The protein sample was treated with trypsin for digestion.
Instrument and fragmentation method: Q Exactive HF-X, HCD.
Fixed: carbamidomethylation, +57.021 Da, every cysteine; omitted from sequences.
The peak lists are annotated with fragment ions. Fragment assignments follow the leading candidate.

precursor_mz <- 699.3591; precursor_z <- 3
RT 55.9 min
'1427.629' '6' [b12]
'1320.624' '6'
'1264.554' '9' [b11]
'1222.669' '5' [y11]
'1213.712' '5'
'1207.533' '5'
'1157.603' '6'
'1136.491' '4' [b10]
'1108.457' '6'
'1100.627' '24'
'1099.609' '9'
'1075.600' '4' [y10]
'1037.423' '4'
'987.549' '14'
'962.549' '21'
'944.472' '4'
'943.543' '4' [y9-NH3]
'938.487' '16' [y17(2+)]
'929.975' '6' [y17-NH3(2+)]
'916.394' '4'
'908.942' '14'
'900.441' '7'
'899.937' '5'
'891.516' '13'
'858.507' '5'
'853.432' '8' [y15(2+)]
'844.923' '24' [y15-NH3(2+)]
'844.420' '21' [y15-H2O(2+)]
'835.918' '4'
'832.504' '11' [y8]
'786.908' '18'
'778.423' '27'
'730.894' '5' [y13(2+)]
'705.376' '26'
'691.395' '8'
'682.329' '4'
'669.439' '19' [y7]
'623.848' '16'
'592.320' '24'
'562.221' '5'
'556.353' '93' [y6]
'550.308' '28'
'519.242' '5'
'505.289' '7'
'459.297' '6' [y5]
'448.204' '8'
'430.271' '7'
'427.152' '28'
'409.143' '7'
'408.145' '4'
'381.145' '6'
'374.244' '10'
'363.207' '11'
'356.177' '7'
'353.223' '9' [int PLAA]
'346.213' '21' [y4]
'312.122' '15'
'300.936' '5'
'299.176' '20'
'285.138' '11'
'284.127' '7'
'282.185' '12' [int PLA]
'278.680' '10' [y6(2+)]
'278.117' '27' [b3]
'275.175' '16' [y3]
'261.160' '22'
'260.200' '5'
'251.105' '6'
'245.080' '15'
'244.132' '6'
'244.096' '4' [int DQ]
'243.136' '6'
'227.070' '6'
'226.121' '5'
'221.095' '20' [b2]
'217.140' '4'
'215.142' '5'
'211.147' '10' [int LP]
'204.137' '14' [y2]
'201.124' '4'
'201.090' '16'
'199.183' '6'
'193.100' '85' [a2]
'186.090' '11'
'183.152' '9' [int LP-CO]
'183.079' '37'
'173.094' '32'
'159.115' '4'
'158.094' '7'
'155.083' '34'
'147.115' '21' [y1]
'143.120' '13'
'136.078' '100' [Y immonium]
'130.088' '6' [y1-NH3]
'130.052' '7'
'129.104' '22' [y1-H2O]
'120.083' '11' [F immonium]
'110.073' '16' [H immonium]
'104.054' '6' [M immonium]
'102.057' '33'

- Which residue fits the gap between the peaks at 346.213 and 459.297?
  Spacing 113.084 -> leucine or isoleucine (L/I), residue mass 113.084.

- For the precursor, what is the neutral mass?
  With 1.00728 as the proton mass, (m/z − 1.00728) × 3 = 2095.055 Da.

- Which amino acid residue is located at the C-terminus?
  Lysine [K].

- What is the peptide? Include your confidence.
  GYGIMNHTFDQYLPLAAGK (confident)

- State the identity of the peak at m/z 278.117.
  That peak, m/z 278.117, is b3: the first 3 residues (GYG), charge 1+.

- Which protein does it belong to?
  Large ribosomal subunit assembly factor BipA (typA, A0AAW9JUU0, Carnobacterium maltaromaticum), residues 465 to 483.

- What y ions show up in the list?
  y1, y2, y3, y4, y5, y6, y7, y8, y10, y11, y13, y15 and y17.